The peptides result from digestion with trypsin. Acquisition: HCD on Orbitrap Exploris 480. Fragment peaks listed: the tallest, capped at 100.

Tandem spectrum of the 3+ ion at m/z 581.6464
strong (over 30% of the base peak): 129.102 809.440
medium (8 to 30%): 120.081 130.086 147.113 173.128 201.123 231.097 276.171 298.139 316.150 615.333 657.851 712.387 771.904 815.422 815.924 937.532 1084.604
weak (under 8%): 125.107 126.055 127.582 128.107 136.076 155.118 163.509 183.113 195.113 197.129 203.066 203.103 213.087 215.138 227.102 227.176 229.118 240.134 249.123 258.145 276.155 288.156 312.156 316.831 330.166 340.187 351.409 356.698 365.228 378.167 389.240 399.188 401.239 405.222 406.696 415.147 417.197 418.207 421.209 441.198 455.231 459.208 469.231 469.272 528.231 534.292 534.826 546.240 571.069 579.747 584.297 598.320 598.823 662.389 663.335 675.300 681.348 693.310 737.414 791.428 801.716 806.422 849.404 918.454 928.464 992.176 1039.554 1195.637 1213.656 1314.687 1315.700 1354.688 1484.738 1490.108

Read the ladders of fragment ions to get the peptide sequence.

The uncharged mass of the precursor at m/z 581.6464 (3+) is 1741.917 Da.

The y series is read from the C-terminus and starts from water plus a proton (19.018):
y1 147.113: +128.095 = K
y2 276.155: +129.042 = E
y3 389.240: +113.085 = L/I
y5 615.333: +226.093 = a gap consistent with E + P
y6 712.387: +97.054 = P
y7 809.440: +97.053 = P
y8 937.532: +128.092 = K
y9 1084.604: +147.072 = F
y10 1213.656: +129.052 = E
y11 1314.687: +101.031 = T
MH+ - last y ion: 428.24 = an unassigned stretch

The b ladder begins at 1.007 (a proton) and is read from the N-terminus:
b2 201.123: +200.116 = a gap consistent with L/I + S, or T + V
b3 316.150: +115.027 = D
b(n) 1354.688: +1038.538 = an unassigned stretch
MH+ - H2O - last b ion: 370.23 = an unassigned stretch

b 316.150 plus y 1314.687 differs from the neutral mass plus two protons by 113.09 = L/I

What the steps support is {200.116}DLTEFKPP{226.093}LEK; they leave the rest open. Mass does not tell L from I, so L stands for either.

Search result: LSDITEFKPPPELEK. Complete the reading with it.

LS weighs 200.116, for the gap of 200.116.
PE weighs 226.095, for the gap of 226.093.
Its calculated mass is 1741.914 Da, and the precursor gives 1741.917.

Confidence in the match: near certain
Fragment matches: immonium F = 120.081; y1-H2O+ = 129.102; y1-NH3+ = 130.086; y1+ = 147.113; a2+ = 173.128; b2-H2O+ = 183.113; internal-PP = 195.113; internal-IT-H2O = 197.129; b2+ = 201.123; internal-SD = 203.066; internal-TE-CO = 203.103; internal-TE-H2O = 213.087; internal-IT = 215.138; internal-PE = 227.102; internal-DI = 229.118; internal-TE = 231.097; y2-H2O+ = 258.145; y2+ = 276.155; internal-FK = 276.171; a3+ = 288.156; b3-H2O+ = 298.139; internal-DIT-H2O = 312.156; b3+ = 316.150; internal-DIT = 330.166; internal-PEL = 340.187; y6++ = 356.698; internal-TEF = 378.167; y3+ = 389.240; y7++ = 405.222; internal-SDIT = 417.197; internal-PPPE = 421.209; internal-DITE = 459.208; internal-PELE = 469.231; y8++ = 469.272; y9-NH3++ = 534.292; y5+ = 615.333; y11++ = 657.851; internal-PPPELE = 663.335; y6+ = 712.387; y13++ = 771.904; y7-H2O+ = 791.428; y14-H2O++ = 806.422; y7+ = 809.440; y14++ = 815.422; y14++ isotope = 815.924; y8+ = 937.532; y9+ = 1084.604; y10-H2O+ = 1195.637; y10+ = 1213.656; y11+ = 1314.687; y11+ isotope = 1315.700; b12+ = 1354.688